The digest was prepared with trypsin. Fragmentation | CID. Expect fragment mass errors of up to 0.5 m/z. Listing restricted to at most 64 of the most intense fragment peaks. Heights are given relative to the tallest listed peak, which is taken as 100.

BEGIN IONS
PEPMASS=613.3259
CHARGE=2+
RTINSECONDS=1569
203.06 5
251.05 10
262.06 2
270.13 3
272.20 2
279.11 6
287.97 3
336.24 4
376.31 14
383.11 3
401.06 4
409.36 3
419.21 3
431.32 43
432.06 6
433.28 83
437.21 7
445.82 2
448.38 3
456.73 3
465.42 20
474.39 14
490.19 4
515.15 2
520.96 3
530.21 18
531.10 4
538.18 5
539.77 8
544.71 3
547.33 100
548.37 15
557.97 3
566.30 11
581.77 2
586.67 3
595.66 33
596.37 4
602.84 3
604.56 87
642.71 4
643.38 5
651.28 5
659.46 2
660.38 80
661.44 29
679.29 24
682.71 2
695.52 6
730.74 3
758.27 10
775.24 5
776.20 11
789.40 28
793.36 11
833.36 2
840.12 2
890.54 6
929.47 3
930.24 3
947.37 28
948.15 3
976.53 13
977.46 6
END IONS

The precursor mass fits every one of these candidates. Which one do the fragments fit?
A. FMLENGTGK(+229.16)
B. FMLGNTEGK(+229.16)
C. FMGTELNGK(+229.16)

FMGTELNGK(+229.16), labeled C.

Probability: 0.99
Fragment ions: a(2) 251.05, b(2) 279.11, b(3) 336.24, y(1) 376.31, b(4)-H2O 419.21, y(2) 433.28, b(4) 437.21, y(6)++ 445.82, y(7)-H2O++ 465.42, y(7)++ 474.39, a(5) 538.18, y(8)++ 539.77, y(3) 547.33, y(3) iso1 548.37, b(5) 566.30, precursor-H2O++ 604.56, y(4)-NH3 643.38, a(6) 651.28, y(4) 660.38, y(4) iso1 661.44, b(6) 679.29, y(5) 789.40, b(7) 793.36, b(8)-NH3 833.36, y(6) 890.54, y(7)-H2O 929.47